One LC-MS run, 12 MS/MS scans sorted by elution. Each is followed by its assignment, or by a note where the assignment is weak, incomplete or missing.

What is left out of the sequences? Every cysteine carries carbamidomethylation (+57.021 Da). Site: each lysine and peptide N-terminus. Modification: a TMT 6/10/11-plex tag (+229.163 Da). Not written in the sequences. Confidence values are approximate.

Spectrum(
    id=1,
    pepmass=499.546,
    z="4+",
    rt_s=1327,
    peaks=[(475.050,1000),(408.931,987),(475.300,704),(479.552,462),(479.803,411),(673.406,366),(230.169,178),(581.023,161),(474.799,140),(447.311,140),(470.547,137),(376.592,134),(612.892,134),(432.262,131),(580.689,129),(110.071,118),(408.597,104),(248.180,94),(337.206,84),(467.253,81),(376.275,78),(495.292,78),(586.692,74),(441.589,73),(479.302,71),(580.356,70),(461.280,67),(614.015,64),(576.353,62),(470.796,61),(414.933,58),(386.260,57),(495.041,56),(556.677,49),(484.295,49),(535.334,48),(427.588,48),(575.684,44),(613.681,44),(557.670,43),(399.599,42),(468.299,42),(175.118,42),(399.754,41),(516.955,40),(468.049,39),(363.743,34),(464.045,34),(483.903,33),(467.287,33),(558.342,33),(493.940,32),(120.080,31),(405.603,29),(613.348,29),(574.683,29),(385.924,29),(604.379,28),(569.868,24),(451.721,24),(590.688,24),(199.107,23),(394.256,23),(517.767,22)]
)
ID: TTPLRKS(ph)PEAK (prob. 0.99)
Calculated mass: 1994.1534 Da
Stretches of unproven order: T1-T2, P3-R5
Explained peaks: whole tag 230.169, y4²⁺ 337.206, y1 376.275, b6³⁺ 385.924, b5²⁺ 399.754, b2 432.262, b7³⁺ 441.589, y2 447.311, precursor-H3PO4⁴⁺ 475.050, precursor-H3PO4⁴⁺+i 475.300, precursor-H2O⁴⁺ 495.041, precursor-NH3⁴⁺ 495.292, b9³⁺ 516.955, y3-H2O 558.342, b6-NH3²⁺ 569.868, y3 576.353, b7-H3PO4²⁺ 612.892, y4 673.406

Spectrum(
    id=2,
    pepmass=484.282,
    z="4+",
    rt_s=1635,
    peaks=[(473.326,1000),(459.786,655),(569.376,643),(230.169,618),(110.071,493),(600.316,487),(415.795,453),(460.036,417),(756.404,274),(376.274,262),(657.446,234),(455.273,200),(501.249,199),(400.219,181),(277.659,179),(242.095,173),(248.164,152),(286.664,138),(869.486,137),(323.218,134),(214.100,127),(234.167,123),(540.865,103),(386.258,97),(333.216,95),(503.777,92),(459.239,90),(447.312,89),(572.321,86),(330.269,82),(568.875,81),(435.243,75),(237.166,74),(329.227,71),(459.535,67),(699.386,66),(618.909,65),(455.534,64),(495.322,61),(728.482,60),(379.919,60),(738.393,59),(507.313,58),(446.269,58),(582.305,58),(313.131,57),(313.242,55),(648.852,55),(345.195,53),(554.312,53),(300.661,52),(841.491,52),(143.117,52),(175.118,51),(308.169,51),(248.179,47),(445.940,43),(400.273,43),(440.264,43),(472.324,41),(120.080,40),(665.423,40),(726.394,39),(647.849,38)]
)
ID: DS(ph)SVVGIHKPK (prob. 0.55); DSS(ph)VVGIHKPK (prob. 0.40)
Explained peaks, assuming the first: imm. H 110.071, whole tag 230.169, y2²⁺ 237.166, int GIH 308.169, y4³⁺ 323.218, b1 345.195, y1 376.274, y6³⁺ 379.919, y3²⁺ 415.795, precursor-H3PO4⁴⁺ 459.786, precursor-H3PO4⁴⁺+i 460.036, y2 473.326, int HK 495.322, b3-H3PO4 501.249, b8-H3PO4²⁺ 503.777, y5²⁺ 540.865, y6²⁺ 569.376, b4-H3PO4 600.316, y7²⁺ 618.909, int GIHK 665.423, b5-H3PO4 699.386, b6-H3PO4 756.404, b7-H3PO4 869.486

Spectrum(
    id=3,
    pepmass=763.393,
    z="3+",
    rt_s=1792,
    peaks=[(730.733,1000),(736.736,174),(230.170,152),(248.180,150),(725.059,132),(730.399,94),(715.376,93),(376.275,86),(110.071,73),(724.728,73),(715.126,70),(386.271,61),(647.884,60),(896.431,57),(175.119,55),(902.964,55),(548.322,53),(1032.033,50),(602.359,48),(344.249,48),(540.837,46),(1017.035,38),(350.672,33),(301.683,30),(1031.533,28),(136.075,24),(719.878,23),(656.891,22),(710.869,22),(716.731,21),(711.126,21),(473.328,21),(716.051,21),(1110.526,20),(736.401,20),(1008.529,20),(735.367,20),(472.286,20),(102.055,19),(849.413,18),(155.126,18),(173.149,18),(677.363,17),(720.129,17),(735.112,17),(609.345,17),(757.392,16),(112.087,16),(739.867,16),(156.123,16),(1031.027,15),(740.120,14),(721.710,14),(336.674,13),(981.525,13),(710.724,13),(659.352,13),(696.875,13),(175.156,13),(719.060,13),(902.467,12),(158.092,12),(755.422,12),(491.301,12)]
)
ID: RPGGKGS(ph)VDMTLSMTGR (prob. 0.90)
Calculated mass: 2287.1584 Da
Stretches of unproven order: P2-S7, V8-D9, M10-G16
Explained peaks: imm. R-NH3 112.087, y1-NH3 158.092, y1 175.119, whole tag 230.170, b1 386.271, b7-H3PO4²⁺ 540.837, b9-H3PO4²⁺ 647.884, b9²⁺ 696.875, precursor-H3PO4³⁺ 730.733, precursor-H2O³⁺ 757.392, y8 896.431, y16-H3PO4²⁺ 902.964, y10 1110.526

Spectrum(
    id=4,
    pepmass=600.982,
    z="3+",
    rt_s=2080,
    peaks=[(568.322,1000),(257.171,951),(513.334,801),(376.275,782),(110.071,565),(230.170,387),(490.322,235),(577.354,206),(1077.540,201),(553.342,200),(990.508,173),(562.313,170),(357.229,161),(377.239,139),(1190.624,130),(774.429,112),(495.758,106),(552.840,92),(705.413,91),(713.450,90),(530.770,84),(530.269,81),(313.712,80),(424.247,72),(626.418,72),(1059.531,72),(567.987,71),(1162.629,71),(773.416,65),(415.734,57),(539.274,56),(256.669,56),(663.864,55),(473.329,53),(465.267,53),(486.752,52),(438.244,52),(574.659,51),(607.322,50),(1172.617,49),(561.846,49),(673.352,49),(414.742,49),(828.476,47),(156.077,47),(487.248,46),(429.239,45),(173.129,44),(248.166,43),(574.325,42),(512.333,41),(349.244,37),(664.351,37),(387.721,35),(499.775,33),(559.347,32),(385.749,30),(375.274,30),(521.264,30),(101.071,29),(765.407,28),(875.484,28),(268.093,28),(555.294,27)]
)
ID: FLSQS(ph)TDSLHK (prob. 0.98)
Calculated mass: 1799.9225 Da
Stretches of unproven order: none
Explained peaks: imm. Q 101.071, imm. H 110.071, whole tag 230.170, y2²⁺ 257.171, y3²⁺ 313.712, a1 349.244, y4²⁺ 357.229, y1 376.275, b1 377.239, y5²⁺ 414.742, y6²⁺ 465.267, b2 490.322, y7-H3PO4²⁺ 499.775, y2 513.334, b3-H2O 559.347, precursor-H3PO4³⁺ 568.322, b3 577.354, y9-H3PO4²⁺ 607.322, y3 626.418, y10-H3PO4²⁺ 663.864, b10-H3PO4²⁺ 664.351, b4 705.413, y4 713.450, b5-H3PO4 774.429, y5 828.476, b6-H3PO4 875.484, b7-H3PO4 990.508, b8-H3PO4 1077.540, b9-H3PO4 1190.624

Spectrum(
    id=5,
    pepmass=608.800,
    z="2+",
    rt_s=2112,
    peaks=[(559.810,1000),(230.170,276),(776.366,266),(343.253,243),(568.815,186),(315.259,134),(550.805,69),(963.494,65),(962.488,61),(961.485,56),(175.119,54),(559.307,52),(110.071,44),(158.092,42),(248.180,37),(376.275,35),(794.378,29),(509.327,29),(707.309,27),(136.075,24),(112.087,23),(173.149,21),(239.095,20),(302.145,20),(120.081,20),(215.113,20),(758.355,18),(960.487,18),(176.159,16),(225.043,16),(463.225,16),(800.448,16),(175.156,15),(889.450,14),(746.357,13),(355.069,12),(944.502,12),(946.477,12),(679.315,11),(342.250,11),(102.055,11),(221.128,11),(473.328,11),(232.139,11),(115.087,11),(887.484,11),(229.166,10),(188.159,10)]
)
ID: LPS(ph)FGSSGR (prob. 0.95)
Calculated mass: 1215.5852 Da
Stretches of unproven order: P2-F4, G5-S7
Explained peaks: imm. R-NH3 112.087, imm. F 120.081, y1-NH3 158.092, y1 175.119, y2-NH3 215.113, whole tag 230.170, y2 232.139, y3-NH3 302.145, a1 315.259, b1 343.253, y5 463.225, b3-H3PO4 509.327, precursor-H3PO4²⁺ 559.810, y7-H3PO4 679.315, y8-H3PO4 776.366, b6-H3PO4 800.448, b7-H3PO4 887.484, b8-H3PO4 944.502

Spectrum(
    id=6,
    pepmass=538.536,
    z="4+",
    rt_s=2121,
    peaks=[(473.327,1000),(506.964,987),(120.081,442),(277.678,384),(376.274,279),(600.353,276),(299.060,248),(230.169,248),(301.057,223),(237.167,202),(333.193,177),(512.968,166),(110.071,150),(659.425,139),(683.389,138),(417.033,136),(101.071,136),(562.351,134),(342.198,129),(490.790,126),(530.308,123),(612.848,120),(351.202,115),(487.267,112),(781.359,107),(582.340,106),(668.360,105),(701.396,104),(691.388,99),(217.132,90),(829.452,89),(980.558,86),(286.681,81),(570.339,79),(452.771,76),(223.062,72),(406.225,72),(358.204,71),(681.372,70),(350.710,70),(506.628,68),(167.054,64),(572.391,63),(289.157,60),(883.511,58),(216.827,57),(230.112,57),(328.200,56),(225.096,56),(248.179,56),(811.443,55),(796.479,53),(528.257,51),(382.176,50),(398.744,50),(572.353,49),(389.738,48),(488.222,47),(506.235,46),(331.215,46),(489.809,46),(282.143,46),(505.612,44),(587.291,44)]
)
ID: TS(ph)SLTQFPPSHSVPK (prob. 0.50); TSS(ph)LTQFPPSHSVPK (prob. 0.45)
Explained peaks, assuming the first: imm. Q 101.071, imm. H 110.071, imm. F 120.081, int SH 225.096, int TQ 230.112, whole tag 230.169, y2²⁺ 237.167, int PPS 282.143, b1 331.215, y1 376.274, y5-H2O²⁺ 389.738, y5²⁺ 398.744, y2 473.327, b3-H3PO4 487.267, y7²⁺ 490.790, int PPSHS 506.235, y8-H2O²⁺ 530.308, y3 572.391, b4-H3PO4 600.353, y9²⁺ 612.848, y4 659.425, y10-NH3²⁺ 668.360, b5-H3PO4 701.396, b5-H2O 781.359, y5 796.479, b6-H3PO4 829.452, y6 883.511, y7 980.558

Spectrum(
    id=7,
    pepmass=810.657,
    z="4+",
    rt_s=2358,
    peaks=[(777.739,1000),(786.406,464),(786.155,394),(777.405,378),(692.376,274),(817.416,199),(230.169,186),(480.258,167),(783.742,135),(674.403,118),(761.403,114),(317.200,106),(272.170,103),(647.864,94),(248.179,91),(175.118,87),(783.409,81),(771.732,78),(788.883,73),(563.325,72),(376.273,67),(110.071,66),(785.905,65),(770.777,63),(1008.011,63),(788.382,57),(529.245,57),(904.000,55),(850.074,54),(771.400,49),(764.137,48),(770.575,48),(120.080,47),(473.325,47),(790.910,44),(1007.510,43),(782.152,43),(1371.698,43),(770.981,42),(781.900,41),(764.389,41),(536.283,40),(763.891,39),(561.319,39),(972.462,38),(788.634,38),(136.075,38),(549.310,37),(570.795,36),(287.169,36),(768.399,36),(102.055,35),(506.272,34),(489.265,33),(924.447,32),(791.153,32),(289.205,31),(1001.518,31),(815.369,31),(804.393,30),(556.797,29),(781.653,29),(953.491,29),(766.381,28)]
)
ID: SLFDYREPPTLDS(ph)DGETSKPPPPR (prob. 0.75); SLFDYREPPT(ph)LDSDGETSKPPPPR (prob. 0.10)
Explained peaks, assuming the first: imm. E 102.055, imm. F 120.080, imm. Y 136.075, y1 175.118, whole tag 230.169, y2 272.170, a1 289.205, b1 317.200, b6²⁺ 506.272, y5 563.325, b7²⁺ 570.795, y10²⁺ 647.864, b4 692.376, precursor-H3PO4⁴⁺ 786.155, precursor-H3PO4⁴⁺+i 786.406, y12²⁺ 788.883, y20³⁺ 850.074, b14-H3PO4²⁺ 924.447, y17-H3PO4²⁺ 1001.518

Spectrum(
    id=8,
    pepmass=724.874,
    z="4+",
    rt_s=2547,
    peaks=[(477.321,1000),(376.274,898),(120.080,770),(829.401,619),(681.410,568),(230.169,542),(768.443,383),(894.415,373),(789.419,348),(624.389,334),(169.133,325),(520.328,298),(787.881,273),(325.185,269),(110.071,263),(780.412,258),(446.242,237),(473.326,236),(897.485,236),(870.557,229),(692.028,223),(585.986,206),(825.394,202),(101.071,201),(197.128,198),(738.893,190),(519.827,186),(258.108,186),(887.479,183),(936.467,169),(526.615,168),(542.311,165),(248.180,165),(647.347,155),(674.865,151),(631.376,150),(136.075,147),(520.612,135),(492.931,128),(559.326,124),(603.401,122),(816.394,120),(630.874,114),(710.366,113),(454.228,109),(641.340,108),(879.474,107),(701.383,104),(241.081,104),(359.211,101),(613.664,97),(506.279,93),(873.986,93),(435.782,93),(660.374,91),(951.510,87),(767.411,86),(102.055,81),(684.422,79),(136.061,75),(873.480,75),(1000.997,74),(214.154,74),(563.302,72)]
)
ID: EFGFDS(ph)PKQTPVQESGFTK (prob. 0.99)
Calculated mass: 2895.4664 Da
Stretches of unproven order: S6-Q9, T10-V12
Explained peaks: imm. Q 101.071, imm. E 102.055, imm. F 120.080, int PV-CO 169.133, int PV 197.128, whole tag 230.169, int QE 258.108, int PVQ 325.185, b1 359.211, y1 376.274, int PVQE 454.228, y2 477.321, b2 506.279, b3 563.302, y3 624.389, b8-H3PO4²⁺ 674.865, y4 681.410, int PKQT 684.422, b4 710.366, b9-H3PO4²⁺ 738.893, y5 768.443, b9²⁺ 787.881, b10-H3PO4²⁺ 789.419, b5 825.394, b10-H2O²⁺ 829.401, y6-H2O 879.474, b12-H3PO4²⁺ 887.479, b6-H3PO4 894.415, y6 897.485, b12²⁺ 936.467, b13-H3PO4²⁺ 951.510

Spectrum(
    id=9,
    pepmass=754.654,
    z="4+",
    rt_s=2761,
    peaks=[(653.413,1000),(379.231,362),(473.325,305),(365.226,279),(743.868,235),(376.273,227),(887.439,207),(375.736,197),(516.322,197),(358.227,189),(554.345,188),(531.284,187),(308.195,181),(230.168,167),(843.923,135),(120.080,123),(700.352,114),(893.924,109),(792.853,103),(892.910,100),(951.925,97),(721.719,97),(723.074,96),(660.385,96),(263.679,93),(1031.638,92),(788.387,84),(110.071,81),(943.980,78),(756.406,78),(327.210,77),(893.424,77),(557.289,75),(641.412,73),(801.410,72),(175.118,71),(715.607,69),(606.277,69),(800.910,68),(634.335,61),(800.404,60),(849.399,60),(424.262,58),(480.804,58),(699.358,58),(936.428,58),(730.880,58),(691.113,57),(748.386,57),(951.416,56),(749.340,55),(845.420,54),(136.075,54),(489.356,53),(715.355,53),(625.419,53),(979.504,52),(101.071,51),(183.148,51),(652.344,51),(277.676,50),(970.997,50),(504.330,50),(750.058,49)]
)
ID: QPVVPPLALSSISGTQPPYRS(ph)PTGTR (prob. 0.99)
Calculated mass: 3014.5793 Da
Stretches of unproven order: P2-V3, P5-A8, G14-Q16, P17-S21, P22-T25
Explained peaks: imm. Q 101.071, imm. Y 136.075, y1 175.118, whole tag 230.168, int PPL 308.195, b1 358.227, int PPLA 379.231, y5 531.284, b3 554.345, y10-H3PO4²⁺ 557.289, y10²⁺ 606.277, a4 625.419, b4 653.413, y13-H3PO4²⁺ 700.352, y14-H3PO4²⁺ 743.868, y13²⁺ 749.340, y7-H3PO4 756.406, y22³⁺ 788.387, y14²⁺ 792.853, y15-H3PO4²⁺ 800.404, y15-H3PO4²⁺+i 800.910, y15-H3PO4²⁺+2i 801.410, y16-H3PO4²⁺ 843.923, y15²⁺ 849.399, y17-H3PO4²⁺ 887.439, y16²⁺ 892.910, y17²⁺ 936.428, y18-H3PO4²⁺ 943.980, y19-H3PO4²⁺ 979.504, b8 1031.638

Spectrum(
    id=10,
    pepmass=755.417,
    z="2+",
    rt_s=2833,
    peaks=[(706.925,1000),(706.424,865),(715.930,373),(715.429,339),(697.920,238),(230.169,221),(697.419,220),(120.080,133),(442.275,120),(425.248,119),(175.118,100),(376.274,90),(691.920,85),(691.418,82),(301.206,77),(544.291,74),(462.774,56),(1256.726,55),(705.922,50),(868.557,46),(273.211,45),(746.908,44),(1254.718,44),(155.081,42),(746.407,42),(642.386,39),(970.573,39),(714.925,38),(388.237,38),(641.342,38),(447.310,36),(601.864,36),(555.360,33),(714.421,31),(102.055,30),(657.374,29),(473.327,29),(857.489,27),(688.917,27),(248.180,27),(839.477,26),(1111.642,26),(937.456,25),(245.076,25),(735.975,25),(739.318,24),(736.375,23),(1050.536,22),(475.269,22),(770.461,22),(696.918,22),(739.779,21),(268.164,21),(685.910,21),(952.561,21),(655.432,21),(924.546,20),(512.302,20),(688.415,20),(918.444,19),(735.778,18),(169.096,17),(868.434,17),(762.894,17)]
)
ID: ASSS(ph)LLSLPGLR (prob. 0.95)
Calculated mass: 1508.8166 Da
Stretches of unproven order: P9-L11
Explained peaks: y1 175.118, whole tag 230.169, int LPG 268.164, a1 273.211, b1 301.206, b2 388.237, y4-NH3 425.248, y4 442.275, b3 475.269, b4-H3PO4 544.291, y5 555.360, y6 642.386, b5-H3PO4 657.374, precursor-H3PO4²⁺ 706.424, precursor-H3PO4²⁺+i 706.925, precursor-H2O²⁺ 746.407, precursor-H2O²⁺+i 746.908, b6-H3PO4 770.461, b7-H3PO4 857.489, b6 868.434, y8 868.557, b7-H2O 937.456, b8-H3PO4 970.573, b8-H2O 1050.536, y11-H3PO4 1111.642

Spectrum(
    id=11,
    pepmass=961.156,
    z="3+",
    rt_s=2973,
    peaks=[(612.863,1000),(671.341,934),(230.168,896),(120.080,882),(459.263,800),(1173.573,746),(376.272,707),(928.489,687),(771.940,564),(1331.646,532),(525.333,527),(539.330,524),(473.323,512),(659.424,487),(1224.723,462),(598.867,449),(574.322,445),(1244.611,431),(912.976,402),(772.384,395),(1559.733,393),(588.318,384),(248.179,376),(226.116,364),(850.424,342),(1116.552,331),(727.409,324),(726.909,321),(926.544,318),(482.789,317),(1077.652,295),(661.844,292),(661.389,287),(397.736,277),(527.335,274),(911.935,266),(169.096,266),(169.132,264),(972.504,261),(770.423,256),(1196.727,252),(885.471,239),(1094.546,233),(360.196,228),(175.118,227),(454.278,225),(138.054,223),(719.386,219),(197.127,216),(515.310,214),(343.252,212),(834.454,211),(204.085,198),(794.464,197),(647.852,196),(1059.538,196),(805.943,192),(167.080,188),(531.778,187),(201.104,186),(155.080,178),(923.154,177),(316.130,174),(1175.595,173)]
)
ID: ERPLS(ph)LGIFPMSAGGSSLTPDVQGR (prob. 0.99)
Calculated mass: 2880.4408 Da
Stretches of unproven order: E1-R2, P3-G7, P10-M11, P20-D21, Q23-G24
Explained peaks: imm. F 120.080, y1 175.118, whole tag 230.168, int PMS 316.130, y3 360.196, b5-H3PO4²⁺ 397.736, b6-H3PO4²⁺ 454.278, y4 459.263, b7-H3PO4²⁺ 482.789, b2 515.310, b7²⁺ 531.778, b8-H3PO4²⁺ 539.330, b8²⁺ 588.318, b9-H3PO4²⁺ 612.863, b10-H3PO4²⁺ 661.389, b9²⁺ 661.844, y6 671.341, b11-H3PO4²⁺ 726.909, b11-H3PO4²⁺+i 727.409, b12-H3PO4²⁺ 770.423, y7 772.384, b5-H3PO4 794.464, b13-H3PO4²⁺ 805.943, b14-H3PO4²⁺ 834.454, y8 885.471, precursor-H3PO4³⁺ 928.489, y9 972.504, y10 1059.538, b8-H3PO4 1077.652, y11 1116.552, y12 1173.573, b9-H3PO4 1224.723, y13 1244.611, y14 1331.646, y16 1559.733

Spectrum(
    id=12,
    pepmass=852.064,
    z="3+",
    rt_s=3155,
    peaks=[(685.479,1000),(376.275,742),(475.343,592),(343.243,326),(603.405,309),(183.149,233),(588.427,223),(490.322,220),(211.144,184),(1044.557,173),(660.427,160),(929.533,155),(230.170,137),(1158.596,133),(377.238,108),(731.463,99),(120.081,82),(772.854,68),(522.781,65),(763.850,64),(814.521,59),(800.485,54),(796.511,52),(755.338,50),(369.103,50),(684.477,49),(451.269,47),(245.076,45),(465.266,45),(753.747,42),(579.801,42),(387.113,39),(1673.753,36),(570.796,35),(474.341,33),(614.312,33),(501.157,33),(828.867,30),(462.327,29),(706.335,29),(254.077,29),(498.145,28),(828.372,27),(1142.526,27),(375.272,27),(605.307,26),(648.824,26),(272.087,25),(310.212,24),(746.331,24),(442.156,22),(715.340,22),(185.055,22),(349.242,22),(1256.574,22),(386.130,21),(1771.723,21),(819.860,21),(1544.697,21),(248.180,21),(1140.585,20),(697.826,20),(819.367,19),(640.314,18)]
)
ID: FILGAS(ph)EDNSS(ph)DDEPLVK (prob. 0.65); FILGAS(ph)EDNS(ph)SDDEPLVK (prob. 0.35)
Explained peaks, assuming the first: imm. F 120.081, int PL-CO 183.149, int PL 211.144, whole tag 230.170, int ED 245.076, int PLV 310.212, y4²⁺ 343.243, a1 349.242, y1 376.275, b1 377.238, a2 462.327, y2 475.343, b2 490.322, y3 588.427, b3 603.405, b4 660.427, y4 685.479, y10-H2O²⁺ 697.826, b5 731.463, y11-H2O²⁺ 755.338, y5-H2O 796.511, b6-H3PO4 800.485, y5 814.521, y12-H2O²⁺ 819.860, y12²⁺ 828.867, b8 1142.526, b9-H3PO4 1158.596, b9 1256.574, b14-H3PO4 1771.723

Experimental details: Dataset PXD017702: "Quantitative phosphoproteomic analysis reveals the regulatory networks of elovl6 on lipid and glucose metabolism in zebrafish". Sampled organism(s): Danio rerio. The study asks how loss of the fatty acid elongase elovl6 rewires lipid and glucose metabolism in zebrafish liver. Livers of wild-type and elovl6 knockout fish (three fish pooled per sample, three samples per genotype) were analysed by transcriptomics, TMT proteomics and TMT phosphoproteomics. These runs are high-pH fractions of one TMT-labelled, phosphopeptide-enriched pool holding both genotypes. Sample details: material: liver; extract: IMAC phosphopeptide enrichment; tmt mix: wild type and elovl6 knockout livers. Proteins were subjected to digestion with trypsin. Mass spectrometer Q Exactive Plus, fragmentation HCD.